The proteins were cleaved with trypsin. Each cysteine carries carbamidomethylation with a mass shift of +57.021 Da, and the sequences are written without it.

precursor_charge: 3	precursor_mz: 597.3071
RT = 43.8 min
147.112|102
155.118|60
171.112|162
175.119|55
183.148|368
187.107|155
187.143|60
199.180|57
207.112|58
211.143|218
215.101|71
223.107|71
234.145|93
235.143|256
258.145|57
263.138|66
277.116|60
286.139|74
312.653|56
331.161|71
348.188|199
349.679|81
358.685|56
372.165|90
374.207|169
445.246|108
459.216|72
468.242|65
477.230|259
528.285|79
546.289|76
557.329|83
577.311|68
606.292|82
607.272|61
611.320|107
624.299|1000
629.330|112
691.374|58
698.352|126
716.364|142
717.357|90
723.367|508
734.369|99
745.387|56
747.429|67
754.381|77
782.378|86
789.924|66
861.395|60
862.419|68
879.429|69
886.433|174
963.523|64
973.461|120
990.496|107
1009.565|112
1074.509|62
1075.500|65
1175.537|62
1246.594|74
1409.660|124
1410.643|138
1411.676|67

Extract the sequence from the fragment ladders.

In neutral form, the 3+ precursor at m/z 597.3071 has a mass of 1788.899 Da.

y fragments, read from the C-terminus, starting with one water and one proton (19.018):
y1 147.112: +128.094 = K
y2 234.145: +87.033 = S
y3 348.188: +114.043 = N
y4 477.230: +129.042 = E
y5 624.299: +147.069 = F
y6 723.367: +99.068 = V
y7 886.433: +163.066 = Y
y8 973.461: +87.028 = S
y9 1074.509: +101.048 = T
y11 1246.594: +172.085 = a gap (could be A + T, in either order)
y12 1409.660: +163.066 = Y
MH+ exceeds the last y ion by 380.25, corresponding to a gap (residues unknown)

What the steps support is [380.25]Y[172.085]TSYVFENSK; they leave the rest open.

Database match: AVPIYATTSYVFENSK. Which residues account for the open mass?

Gap 380.25 -> AVPI (380.242)
Gap 172.085 -> AT (172.085)
The whole peptide comes to 1788.893 Da, against 1788.899 measured.

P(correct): 99%
Explained peaks:
* 147.112 = y1
* 171.112 = b2
* 183.148 = internal PI-CO
* 211.143 = internal PI
* 234.145 = y2
* 235.143 = internal YV-CO
* 263.138 = internal YV
* 277.116 = internal FE
* 312.653 = y5^2+
* 331.161 = y3-NH3
* 348.188 = y3
* 374.207 = internal PIY
* 445.246 = internal PIYA
* 459.216 = y4-H2O
* 477.230 = y4
* 546.289 = internal PIYAT
* 606.292 = y5-H2O
* 607.272 = y5-NH3
* 624.299 = y5
* 723.367 = y6
* 886.433 = y7
* 973.461 = y8
* 1074.509 = y9
* 1246.594 = y11
* 1409.660 = y12